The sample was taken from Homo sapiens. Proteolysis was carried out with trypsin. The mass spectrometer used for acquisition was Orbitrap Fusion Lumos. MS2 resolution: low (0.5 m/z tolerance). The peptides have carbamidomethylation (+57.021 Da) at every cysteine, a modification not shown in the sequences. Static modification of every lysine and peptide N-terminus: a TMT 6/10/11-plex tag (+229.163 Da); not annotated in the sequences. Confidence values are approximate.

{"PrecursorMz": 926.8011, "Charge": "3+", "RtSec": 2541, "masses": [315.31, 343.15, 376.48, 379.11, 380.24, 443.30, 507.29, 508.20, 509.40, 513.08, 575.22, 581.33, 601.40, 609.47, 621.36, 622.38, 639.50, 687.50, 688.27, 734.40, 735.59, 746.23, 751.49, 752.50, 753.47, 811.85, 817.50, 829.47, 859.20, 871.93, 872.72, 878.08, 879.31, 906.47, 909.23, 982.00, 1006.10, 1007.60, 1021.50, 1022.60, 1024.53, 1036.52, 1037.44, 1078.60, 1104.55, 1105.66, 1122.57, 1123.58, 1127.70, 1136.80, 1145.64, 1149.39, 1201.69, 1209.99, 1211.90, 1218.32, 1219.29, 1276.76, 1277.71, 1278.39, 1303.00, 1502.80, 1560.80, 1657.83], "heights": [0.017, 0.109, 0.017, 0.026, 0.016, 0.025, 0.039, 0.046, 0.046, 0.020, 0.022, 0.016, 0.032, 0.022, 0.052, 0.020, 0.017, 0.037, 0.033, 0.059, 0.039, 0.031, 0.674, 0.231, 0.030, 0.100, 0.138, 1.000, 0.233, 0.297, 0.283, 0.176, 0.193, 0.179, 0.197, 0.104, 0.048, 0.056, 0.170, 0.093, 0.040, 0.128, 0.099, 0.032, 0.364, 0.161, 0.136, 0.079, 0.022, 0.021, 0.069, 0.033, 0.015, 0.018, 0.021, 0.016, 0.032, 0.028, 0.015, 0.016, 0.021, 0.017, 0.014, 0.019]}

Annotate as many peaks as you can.
m/z 379.11: y3
m/z 507.29: y4
m/z 1036.52: y9
m/z 575.22: y10(2+)
m/z 1502.80: y13
m/z 343.15: b1
m/z 817.50: b5
m/z 1021.50: b7
m/z 1122.57: b8
m/z 1276.76: b10
m/z 687.50: b11(2+)
m/z 871.93: b14(2+)
m/z 1136.80: b19(2+)
m/z 734.40: y6-NH3
m/z 906.47: y8-NH3
m/z 1024.53: b8-H3PO4
m/z 1104.55: b8-H2O
m/z 1127.70: b19-H2O(2+)
m/z 315.31: a1
m/z 751.49: b12(2+) or y6
m/z 879.31: y16(2+) or b15-H3PO4(2+)
m/z 1022.60: b7 iso1
m/z 1037.44: y9 iso1
m/z 1105.66: b8-H2O iso1
m/z 1123.58: b8 iso1

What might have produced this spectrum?
1. IPS(+79.97)PIGFTPGPQQLLGDPFQGM(+15.99)R (0.99)